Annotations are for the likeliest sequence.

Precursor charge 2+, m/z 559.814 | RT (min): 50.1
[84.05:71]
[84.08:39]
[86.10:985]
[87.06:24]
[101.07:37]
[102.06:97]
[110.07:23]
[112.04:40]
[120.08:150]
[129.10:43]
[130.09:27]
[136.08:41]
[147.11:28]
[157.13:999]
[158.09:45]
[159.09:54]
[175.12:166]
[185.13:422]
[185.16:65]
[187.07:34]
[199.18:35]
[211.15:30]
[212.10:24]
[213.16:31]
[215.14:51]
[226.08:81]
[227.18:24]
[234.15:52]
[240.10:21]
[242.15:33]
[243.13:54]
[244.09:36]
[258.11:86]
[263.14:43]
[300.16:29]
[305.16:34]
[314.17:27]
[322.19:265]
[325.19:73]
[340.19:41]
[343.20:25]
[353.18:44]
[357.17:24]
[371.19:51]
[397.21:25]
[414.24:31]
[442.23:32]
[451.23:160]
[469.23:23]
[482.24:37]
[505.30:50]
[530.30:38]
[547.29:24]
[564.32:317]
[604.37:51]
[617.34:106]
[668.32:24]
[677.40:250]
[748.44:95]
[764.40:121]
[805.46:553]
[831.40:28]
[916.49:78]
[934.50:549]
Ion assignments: 175.12 is y1 +R, 322.19 is y2 +F, 451.23 is y3 +E, 564.32 is y4 +L, 677.40 is y5 +I, 748.44 is y6 +A, 805.46 is y7 +G, 934.50 is y8 +E, 185.13 is b2 +AL, 314.17 is b3 +E, 371.19 is b4 +G, 442.23 is b5 +A, 158.09 is y1-NH3, 305.16 is y2-NH3, 547.29 is y4-NH3, 916.49 is y8-H2O, 353.18 is b4-H2O, 157.13 is a2, 343.20 is a4, 414.24 is a5, 187.07 is internal EG, 199.18 is internal IL-CO, 215.14 is internal LE-CO, 227.18 is internal IL, 240.10 is internal EGA-H2O, 242.15 is internal GAI, 243.13 is internal LE, 258.11 is internal EGA, 300.16 is internal LEG, 84.05 is imm E-H2O, 86.10 is imm L/I, 102.06 is imm E, 120.08 is imm F
Sequence: ALEGAILEFR [99%]
Theoretical neutral mass: 1117.6132 Da; Matched intensity: 81%; Cleavages seen: 8 of 9; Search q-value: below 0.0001

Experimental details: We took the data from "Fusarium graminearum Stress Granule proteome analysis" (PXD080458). The sample analysed here came from Fusarium graminearum. Sample conditions: extract: stress granule-enriched fraction. Digestion protease: trypsin. Tandem mass spectra were obtained on Q Exactive.